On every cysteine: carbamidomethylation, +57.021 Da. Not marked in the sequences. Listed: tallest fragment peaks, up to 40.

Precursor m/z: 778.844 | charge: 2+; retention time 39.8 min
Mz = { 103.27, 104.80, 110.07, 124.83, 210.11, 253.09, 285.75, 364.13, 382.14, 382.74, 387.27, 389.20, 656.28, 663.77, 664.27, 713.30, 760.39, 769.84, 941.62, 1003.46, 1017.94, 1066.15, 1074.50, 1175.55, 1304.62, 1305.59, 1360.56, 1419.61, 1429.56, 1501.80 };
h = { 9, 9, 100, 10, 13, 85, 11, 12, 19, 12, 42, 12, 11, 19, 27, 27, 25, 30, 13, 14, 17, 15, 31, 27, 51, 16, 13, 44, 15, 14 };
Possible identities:
* HDETAQDEEDRVL (very high, 99%)
Monoisotopic mass: 1555.6750 Da | Explained intensity: 74% | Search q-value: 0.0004 | Protein match: Pleckstrin homology domain-containing family B member 1 (PLEKHB1, Q9UF11) | Protein positions: 55-67 | Protein's organism: Homo sapiens | Precursor neutral mass: 1555.673 Da
Matched peaks: 110.07 (immonium H), 253.09 (b2+), 1304.62 (y11+), 1419.61 (y12+), 387.27 (y3+), 1074.50 (y9+), 769.84 (parent-H2O++), 1175.55 (y10+), 713.30 (b12++), 664.27 (b6-H2O+), 760.39 (y6+), 663.77 (b11++), 382.14 (b3+), 1003.46 (y8+), 364.13 (b3-H2O+)

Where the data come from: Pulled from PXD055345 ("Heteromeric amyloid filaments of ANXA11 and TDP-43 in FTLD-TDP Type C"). In terms of species, the sample is from Homo sapiens. The sample: material: prefrontal cortex, sarkosyl-insoluble filament extract; clinical group: FTLD-TDP type C; extract: sarkosyl-insoluble, chymotrypsin digest; fraction: 5. For digestion, chymotrypsin was used. Mass spectrometer Q Exactive Plus, fragmentation HCD.